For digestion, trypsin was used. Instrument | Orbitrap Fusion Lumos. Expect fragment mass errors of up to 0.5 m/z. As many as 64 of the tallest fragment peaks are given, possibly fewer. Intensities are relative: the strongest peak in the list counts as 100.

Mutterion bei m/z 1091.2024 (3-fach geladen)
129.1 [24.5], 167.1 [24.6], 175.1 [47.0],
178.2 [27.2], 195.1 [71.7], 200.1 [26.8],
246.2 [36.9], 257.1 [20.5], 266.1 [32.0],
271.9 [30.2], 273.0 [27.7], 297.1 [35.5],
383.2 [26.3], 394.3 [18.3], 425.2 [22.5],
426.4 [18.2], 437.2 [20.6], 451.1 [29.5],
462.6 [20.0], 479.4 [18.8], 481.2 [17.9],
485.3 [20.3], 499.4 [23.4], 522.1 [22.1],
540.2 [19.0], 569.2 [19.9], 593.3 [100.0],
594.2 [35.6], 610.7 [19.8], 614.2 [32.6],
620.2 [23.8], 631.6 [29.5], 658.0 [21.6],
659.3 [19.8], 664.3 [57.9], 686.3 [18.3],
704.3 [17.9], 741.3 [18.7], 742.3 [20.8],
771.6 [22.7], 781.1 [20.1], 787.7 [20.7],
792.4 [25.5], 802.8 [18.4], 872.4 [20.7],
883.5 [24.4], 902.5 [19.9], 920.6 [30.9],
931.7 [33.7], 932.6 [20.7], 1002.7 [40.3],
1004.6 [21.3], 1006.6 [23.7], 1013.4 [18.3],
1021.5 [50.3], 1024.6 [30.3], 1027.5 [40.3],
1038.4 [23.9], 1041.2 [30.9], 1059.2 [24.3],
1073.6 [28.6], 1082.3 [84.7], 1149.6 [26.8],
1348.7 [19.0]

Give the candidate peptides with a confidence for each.
  GHAQGYQEGLAQGLEQGQAQAQTQQAPIHAR, 0.99

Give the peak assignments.
  593.3 y5
  195.1 b2
  664.3 y6
  1021.5 y9
  175.1 y1
  246.2 y2
  594.2 y5 M+1
  297.1 y5++
  931.7 y17++
  614.2 b6
  266.1 b3
  920.6 y8
  451.1 b5
  1149.6 y10
  383.2 y3
  792.4 y7
  167.1 a2
  1004.6 y9-NH3
  742.3 b7
  902.5 y8-H2O
  1348.7 y12
  802.8 y15++

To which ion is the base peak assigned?
Peak m/z 593.3 -> y5: the last 5 residues (PIHAR), charge 1+.

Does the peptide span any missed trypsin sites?
It has none.

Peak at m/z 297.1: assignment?
At m/z 297.1: y5++, corresponding to the last 5 residues (PIHAR), charge 2+.